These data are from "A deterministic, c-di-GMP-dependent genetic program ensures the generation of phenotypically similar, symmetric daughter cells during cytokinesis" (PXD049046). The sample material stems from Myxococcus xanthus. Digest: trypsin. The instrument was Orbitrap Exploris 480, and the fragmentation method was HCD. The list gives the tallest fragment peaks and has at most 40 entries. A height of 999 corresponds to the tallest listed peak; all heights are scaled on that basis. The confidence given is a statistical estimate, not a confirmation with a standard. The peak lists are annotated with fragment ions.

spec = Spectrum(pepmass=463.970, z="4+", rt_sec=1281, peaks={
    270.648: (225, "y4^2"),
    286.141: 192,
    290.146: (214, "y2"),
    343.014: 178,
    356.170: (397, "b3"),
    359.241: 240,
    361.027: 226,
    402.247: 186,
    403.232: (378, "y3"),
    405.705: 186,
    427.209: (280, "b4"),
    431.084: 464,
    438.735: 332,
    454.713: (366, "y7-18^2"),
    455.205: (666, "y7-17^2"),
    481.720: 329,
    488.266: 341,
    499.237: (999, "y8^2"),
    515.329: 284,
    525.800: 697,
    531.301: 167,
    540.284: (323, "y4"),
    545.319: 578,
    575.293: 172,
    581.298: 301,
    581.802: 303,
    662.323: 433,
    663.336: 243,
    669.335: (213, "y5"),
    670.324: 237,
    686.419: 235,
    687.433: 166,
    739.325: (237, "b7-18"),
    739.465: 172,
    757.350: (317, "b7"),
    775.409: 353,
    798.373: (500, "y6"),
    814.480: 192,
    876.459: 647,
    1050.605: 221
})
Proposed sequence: AFHAWGSVAQEEHLDR
ID confidence: 0.90
Not ruled out: none in contention
Modifications: none | Formula: C82H117N25O25 | Matched intensity: 39% | Backbone bonds with an ion: 9 of 15 | Observed mass: 1851.851 Da